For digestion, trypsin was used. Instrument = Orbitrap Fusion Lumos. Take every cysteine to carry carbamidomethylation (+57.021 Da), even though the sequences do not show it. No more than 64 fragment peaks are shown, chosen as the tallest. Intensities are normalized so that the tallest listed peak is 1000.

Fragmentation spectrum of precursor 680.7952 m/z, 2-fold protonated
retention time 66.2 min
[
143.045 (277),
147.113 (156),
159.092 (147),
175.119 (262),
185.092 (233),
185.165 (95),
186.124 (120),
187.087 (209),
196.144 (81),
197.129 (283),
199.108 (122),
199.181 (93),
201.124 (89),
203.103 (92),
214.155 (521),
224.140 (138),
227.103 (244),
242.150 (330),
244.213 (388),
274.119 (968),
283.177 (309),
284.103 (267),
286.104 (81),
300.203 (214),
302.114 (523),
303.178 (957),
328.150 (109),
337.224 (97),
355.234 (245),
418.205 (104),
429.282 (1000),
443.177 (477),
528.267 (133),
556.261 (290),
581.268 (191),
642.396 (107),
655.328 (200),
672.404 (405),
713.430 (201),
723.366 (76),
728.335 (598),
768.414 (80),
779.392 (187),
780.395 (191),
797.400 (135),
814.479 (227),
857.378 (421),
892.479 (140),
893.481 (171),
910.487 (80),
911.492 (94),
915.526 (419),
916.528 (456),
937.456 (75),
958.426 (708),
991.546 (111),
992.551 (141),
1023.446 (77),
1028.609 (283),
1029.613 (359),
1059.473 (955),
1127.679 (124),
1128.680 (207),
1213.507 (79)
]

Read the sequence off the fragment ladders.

The precursor's neutral mass is 1359.576 Da, given m/z 680.7952 and charge 2+.

y ions in order from the C-terminus, measured from water plus a proton (19.018):
y1 175.119: +156.101 = R
y2 303.178: +128.059 = Q
y3 418.205: +115.027 = D
y4 581.268: +163.063 = Y
y5 728.335: +147.067 = F
y6 857.378: +129.043 = E
y7 958.426: +101.048 = T
y8 1059.473: +101.047 = T
From: last y ion; to: whole peptide (MH+); difference: 301.11 = a gap consistent with D + W

Reading, N- to C-terminus: [gap 301.11]TTEFYDQR (unresolved stretches are given as masses).

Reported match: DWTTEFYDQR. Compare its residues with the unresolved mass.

DW accounts for the 301.11 gap (calc. 301.106).
Its calculated mass is 1359.573 Da, and the precursor gives 1359.576.

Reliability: near certain, 99%
Interpreted peaks: 274.119 (a2); 303.178 (y2); 1059.473 (y8); 958.426 (y7); 728.335 (y5); 302.114 (b2); 857.378 (y6); 284.103 (b2-H2O); 175.119 (y1); 581.268 (y4); 159.092 (immonium W); 418.205 (y3)
Looks chimeric with: QLLPETDIVITTANVPGKK [z=3] - 147.113 (y1); 242.150 (b2); 355.234 (b3); 429.282 (y4); 642.396 (y6); 713.430 (y7); 797.400 (b7); 814.479 (y8); 910.487 (b8); 915.526 (y9); 1028.609 (y10); 1127.679 (y11)